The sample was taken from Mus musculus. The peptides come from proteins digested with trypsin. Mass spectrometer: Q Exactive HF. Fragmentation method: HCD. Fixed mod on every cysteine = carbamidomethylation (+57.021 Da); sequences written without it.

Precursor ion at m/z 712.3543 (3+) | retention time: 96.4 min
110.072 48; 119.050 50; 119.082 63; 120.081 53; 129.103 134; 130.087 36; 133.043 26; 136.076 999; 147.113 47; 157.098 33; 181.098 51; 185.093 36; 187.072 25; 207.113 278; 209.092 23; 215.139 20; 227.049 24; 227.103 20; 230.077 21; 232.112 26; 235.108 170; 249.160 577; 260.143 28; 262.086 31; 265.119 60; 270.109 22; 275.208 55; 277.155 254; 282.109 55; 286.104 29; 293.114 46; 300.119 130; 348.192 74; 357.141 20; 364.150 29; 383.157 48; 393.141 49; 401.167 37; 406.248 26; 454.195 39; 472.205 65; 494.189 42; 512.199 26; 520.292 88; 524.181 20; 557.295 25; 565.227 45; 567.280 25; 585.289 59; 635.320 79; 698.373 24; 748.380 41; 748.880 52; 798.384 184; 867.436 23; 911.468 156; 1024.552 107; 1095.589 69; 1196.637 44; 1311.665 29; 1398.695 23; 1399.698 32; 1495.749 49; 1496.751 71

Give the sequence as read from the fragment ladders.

The precursor is at m/z 712.3543, its charge is 3+, and its neutral mass is 2134.041 Da.

Starting from water plus a proton (19.018), the y series reads from the C-terminus:
y1 147.113: +128.095 = K
y2 275.208: +128.095 = K
y3 406.248: +131.040 = M
y4 520.292: +114.044 = N
y5 635.320: +115.028 = D
y6 798.384: +163.064 = Y
y7 911.468: +113.084 = L/I
y8 1024.552: +113.084 = L/I
y9 1095.589: +71.037 = A
y10 1196.637: +101.048 = T
y11 1311.665: +115.028 = D
y12 1398.695: +87.030 = S
y13 1495.749: +97.054 = P
How far from the last y ion to MH+? 639.30 = a stretch of undetermined residues

b ions in order from the N-terminus, measured from a proton (1.007):
b2 277.155: +276.148 = a gap that could be L/I + Y
b3 348.192: +71.037 = A

From b 348.192, y 1495.749 and the neutral mass: 292.11 = a gap that could be E + Y

That gives (276.148 Da)A(292.11 Da)PSDTALLYDNMKK; these steps do not settle the rest. Leu and Ile weigh the same, so both are written L.

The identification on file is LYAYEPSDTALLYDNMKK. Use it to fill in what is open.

276.148 Da is LY, whose residues add up to 276.147.
292.11 Da is YE, whose residues add up to 292.106.
Whole peptide: calculated 2134.029 Da, measured 2134.041.

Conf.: almost certain, 99%
Marked peaks: 129.103 y1-18, 130.087 y1-17, 136.076 Y immonium, 147.113 y1, 157.098 int. PS-28, 185.093 int. PS, 207.113 int. YA-28, 209.092 int. EP-18, 227.103 int. EP, 230.077 int. DN, 235.108 int. YA, 249.160 a2, 260.143 int. MK, 265.119 int. YE-28, 275.208 y2, 277.155 b2, 282.109 int. PSD-18, 293.114 int. YE, 300.119 int. PSD, 348.192 b3, 364.150 int. AYE, 393.141 int. YDN, 401.167 int. PSDT, 406.248 y3, 472.205 int. PSDTA, 520.292 y4, 524.181 int. YDNM, 585.289 int. PSDTAL, 635.320 y5, 748.380 y13^2+, 748.880 y13^2+ isotope, 798.384 y6, 911.468 y7, 1024.552 y8, 1095.589 y9, 1196.637 y10, 1311.665 y11, 1398.695 y12, 1399.698 y12 isotope, 1495.749 y13, 1496.751 y13 isotope